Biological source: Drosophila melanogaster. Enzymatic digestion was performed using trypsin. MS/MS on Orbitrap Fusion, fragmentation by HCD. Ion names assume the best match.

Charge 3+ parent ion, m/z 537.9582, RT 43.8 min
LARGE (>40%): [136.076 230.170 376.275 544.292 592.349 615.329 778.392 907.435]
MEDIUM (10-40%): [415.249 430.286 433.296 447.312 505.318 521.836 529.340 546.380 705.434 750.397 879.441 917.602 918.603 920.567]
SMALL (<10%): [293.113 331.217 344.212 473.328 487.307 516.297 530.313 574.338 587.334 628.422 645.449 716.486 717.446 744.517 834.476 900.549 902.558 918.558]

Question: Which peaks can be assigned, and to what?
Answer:
| m/z | ion |
|---|---|
| 376.28 | y1 |
| 505.32 | y2 |
| 592.35 | y3 |
| 705.43 | y4 |
| 834.48 | y5 |
| 344.21 | b1 |
| 415.25 | b2 |
| 544.29 | b3 |
| 615.33 | b4 |
| 778.39 | b5 |
| 907.44 | b6 |
| 487.31 | y2-18 |
| 574.34 | y3-18 |
| 516.30 | a3 |
| 587.33 | a4 |
| 750.40 | a5 |
| 879.44 | a6 |
| 293.11 | int(YE) |
| 136.08 | immonium Y |
| 230.17 | cleaved tag |

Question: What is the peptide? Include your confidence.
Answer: [TMT6plex]-NAEAYELSEK[TMT6plex]
P(correct): 0.99
Other possibilities: none

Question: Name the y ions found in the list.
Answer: y1, y2, y3, y4 and y5.